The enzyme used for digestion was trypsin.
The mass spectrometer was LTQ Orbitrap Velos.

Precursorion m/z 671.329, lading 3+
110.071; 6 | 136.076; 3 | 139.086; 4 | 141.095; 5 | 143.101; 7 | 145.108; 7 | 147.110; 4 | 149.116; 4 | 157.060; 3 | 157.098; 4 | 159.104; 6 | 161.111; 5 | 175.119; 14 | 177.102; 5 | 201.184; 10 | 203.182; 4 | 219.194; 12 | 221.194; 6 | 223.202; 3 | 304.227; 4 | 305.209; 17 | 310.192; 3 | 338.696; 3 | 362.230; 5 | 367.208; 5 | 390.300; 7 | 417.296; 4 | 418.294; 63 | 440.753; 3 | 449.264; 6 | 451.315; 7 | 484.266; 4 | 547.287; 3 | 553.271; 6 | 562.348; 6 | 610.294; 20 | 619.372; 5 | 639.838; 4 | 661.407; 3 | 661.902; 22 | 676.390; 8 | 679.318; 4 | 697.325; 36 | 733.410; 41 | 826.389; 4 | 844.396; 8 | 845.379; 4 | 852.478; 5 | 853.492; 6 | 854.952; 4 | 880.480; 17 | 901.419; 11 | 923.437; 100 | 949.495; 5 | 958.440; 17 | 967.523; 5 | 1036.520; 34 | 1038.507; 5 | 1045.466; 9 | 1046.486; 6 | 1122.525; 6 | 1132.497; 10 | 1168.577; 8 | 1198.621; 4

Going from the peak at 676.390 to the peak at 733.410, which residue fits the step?
The distance between the peaks is 57.020, which fits the residue mass of glycine (G), 57.021.

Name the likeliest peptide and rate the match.
(+304.21)-GSLGGGFSSGGFSGGSFSR (high)

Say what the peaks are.
y1 at 175.119; y5 at 553.271; y6 at 610.294; y7 at 697.325; y8 at 844.396; y9 at 901.419; y10 at 958.440; y11 at 1045.466; y12 at 1132.497; b1 at 362.230; b2 at 449.264; b3 at 562.348; b4 at 619.372; b5 at 676.390; b6 at 733.410; b7 at 880.480; b8 at 967.523; b11 at 1168.577; y7-H2O at 679.318; y8-H2O at 826.389; b8-H2O at 949.495; b9-H2O at 1036.520; cleaved tag at 305.209

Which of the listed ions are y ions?
y1, y5, y6, y7, y8, y9, y10, y11 and y12.